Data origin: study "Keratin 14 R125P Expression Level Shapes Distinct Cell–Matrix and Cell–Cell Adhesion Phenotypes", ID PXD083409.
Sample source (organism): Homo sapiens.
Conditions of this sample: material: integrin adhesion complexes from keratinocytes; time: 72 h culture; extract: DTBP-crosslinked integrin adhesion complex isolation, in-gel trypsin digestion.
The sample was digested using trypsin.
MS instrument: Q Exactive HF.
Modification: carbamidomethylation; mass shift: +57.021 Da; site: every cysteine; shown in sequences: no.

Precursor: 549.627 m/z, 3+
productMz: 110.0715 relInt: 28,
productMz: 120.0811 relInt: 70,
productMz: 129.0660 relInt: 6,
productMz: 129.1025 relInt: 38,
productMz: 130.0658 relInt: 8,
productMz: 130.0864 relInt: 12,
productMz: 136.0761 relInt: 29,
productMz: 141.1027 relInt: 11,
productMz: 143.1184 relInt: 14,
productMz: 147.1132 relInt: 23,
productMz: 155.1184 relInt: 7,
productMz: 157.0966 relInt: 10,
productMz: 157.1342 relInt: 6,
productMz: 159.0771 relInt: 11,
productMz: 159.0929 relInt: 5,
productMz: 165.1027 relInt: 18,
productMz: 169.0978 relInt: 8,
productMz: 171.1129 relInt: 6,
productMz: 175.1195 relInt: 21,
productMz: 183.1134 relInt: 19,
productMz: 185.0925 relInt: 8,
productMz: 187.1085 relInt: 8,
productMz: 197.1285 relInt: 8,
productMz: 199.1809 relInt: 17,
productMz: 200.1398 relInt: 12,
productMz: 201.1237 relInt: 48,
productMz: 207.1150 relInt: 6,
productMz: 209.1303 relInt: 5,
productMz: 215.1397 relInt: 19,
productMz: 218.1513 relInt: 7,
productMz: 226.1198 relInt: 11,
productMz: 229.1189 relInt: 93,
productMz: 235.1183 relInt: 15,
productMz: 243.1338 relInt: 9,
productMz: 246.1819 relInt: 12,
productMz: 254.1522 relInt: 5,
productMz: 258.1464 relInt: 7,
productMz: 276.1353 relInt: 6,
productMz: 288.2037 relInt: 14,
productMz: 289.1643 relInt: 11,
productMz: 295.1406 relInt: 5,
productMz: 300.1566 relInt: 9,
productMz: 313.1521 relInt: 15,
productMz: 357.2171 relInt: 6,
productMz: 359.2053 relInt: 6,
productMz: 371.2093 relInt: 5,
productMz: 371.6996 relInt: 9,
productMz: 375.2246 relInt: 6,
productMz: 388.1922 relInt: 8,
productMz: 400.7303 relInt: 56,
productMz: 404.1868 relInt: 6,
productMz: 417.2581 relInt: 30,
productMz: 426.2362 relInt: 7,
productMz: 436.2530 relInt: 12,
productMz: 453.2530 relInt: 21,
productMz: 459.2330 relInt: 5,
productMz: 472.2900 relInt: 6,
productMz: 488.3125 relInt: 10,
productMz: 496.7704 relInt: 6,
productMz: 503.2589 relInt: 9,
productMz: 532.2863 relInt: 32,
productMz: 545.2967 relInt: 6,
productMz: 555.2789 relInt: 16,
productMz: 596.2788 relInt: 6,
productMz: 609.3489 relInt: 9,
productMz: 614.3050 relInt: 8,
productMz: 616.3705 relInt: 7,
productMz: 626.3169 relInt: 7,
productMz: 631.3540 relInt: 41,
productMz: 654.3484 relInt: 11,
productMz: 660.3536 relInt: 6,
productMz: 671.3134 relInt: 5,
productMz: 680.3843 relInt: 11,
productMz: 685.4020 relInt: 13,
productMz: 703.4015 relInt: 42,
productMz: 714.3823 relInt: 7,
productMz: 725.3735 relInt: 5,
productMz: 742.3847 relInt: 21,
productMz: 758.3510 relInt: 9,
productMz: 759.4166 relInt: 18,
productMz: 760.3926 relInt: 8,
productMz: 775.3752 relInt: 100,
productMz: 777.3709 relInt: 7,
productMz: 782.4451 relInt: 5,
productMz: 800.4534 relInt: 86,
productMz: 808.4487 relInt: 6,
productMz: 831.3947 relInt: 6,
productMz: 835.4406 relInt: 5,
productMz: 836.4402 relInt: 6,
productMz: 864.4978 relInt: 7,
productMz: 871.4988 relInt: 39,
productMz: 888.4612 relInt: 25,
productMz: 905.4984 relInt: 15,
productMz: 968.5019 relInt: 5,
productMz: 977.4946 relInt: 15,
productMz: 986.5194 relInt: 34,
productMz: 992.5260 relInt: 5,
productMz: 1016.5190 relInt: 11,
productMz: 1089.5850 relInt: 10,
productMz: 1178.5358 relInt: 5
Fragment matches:
* 147.1132 = y1
* 417.2581 = y3
* 209.1303 = y3++
* 532.2863 = y4
* 631.3540 = y5
* 759.4166 = y6
* 660.3536 = b5
* 775.3752 = b6
* 388.1922 = b6++
* 888.4612 = b7
* 1016.5190 = b8
* 129.1025 = y1-H2O
* 130.0864 = y1-NH3
* 742.3847 = y6-NH3
* 371.2093 = y6-H2O++
* 371.6996 = y6-NH3++
* 758.3510 = b6-NH3
* 200.1398 = a2
* 120.0811 = imm. F
Best candidate: NLREFDLQVDNRK
Conf.: very high
Alternatives: none
PTMs: none; Formula: C70H115N23O23; Matched intensity: 30%; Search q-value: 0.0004; From protein: Laminin subunit gamma-2 (LAMC2, Q13753)